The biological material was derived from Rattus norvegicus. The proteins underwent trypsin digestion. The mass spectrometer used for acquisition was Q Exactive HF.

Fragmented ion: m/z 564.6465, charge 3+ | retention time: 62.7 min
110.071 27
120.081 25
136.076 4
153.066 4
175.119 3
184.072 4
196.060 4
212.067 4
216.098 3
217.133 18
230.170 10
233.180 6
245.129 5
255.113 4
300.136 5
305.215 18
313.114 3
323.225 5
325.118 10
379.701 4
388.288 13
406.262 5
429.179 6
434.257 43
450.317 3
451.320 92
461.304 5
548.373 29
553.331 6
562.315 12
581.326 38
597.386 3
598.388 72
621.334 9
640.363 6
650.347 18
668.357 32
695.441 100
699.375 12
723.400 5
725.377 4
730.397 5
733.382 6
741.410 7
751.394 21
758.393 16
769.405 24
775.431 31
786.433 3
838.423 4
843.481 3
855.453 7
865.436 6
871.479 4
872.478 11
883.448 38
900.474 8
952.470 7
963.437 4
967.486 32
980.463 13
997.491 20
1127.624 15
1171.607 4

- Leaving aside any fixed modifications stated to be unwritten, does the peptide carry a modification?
  Yes, it is modified: a TMTpro tag on the N-terminus and a TMTpro tag on K9.

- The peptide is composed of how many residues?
  Peptide length = 9 residues.

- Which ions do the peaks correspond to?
  y1 +K(tmtpro) = 451.32, y2 +F = 598.39, y3 +P = 695.44, b1 +(tmtpro)-E = 434.26, b2 +F = 581.33, b3 +S = 668.36, b4 +T = 769.41, b5 +N = 883.45, b6 +N = 997.49, y8-NH3(2+) = 621.33, b3-H2O = 650.35, b4-H2O = 751.39, b5-H2O = 865.44, b6-NH3 = 980.46, a1 = 406.26, a2 = 553.33, a3 = 640.36, a4 = 741.41, a5 = 855.45, TN internal = 216.10, PF-CO internal = 217.13, PF internal = 245.13, imm(F) = 120.08, whole tag = 305.22

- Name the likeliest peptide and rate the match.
  (tmtpro)-EFSTNNPFK(tmtpro) (confidence 99%)

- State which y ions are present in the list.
  y1, y2 and y3.

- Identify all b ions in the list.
  b1, b2, b3, b4, b5 and b6.

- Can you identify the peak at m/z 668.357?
  That's b3 at m/z 668.357, in other words the first 3 residues (EFS), charge 1+.

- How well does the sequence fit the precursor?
  Calc. m/z 564.6465, error +0.1 ppm.